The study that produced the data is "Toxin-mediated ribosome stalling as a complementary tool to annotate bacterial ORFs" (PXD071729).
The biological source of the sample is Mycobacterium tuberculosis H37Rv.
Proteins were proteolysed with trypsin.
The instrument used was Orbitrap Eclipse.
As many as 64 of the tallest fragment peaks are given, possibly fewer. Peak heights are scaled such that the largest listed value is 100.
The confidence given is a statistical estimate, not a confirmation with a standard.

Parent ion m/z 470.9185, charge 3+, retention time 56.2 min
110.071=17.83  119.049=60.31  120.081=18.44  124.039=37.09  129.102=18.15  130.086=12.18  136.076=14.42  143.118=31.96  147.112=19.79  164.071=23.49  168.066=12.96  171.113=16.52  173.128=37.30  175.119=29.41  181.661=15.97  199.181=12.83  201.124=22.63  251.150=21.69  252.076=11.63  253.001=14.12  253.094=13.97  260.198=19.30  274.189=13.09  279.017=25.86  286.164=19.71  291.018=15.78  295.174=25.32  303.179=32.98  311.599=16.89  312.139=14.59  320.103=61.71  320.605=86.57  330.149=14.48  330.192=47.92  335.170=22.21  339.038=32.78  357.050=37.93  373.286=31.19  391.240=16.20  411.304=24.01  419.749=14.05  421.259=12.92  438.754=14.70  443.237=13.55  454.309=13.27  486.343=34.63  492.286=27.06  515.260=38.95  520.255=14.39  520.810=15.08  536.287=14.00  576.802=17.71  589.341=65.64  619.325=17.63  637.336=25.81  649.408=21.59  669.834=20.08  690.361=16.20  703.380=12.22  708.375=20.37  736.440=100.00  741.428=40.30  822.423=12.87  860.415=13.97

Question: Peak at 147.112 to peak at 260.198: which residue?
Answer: With a residue mass of 113.084, leucine or isoleucine (L/I) matches the gap of 113.086.

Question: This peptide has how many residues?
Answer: Number of residues: 13.

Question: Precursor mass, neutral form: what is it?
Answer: 1409.734 Da. Working: subtract the proton mass 1.00728 from the m/z, then multiply by 3.

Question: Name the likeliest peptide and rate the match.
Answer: AVLHDTANPTMLK (confidence 0.99)

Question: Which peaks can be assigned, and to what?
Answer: 147.112: y1, 260.198: y2, 391.240: y3, 492.286: y4, 589.341: y5, 295.174: y5(2+), 703.380: y6, 171.113: b2, 421.259: b4, 536.287: b5, 637.336: b6, 708.375: b7, 822.423: b8, 129.102: y1-H2O, 130.086: y1-NH3, 286.164: y5-H2O(2+), 619.325: b6-H2O, 690.361: b7-H2O, 143.118: a2, 312.139: int PTM-H2O, 330.149: int PTM, 443.237: int PTML, 110.071: imm(H)

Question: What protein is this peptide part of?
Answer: Conserved protein (dapE2, L7N684), residues 295 to 307.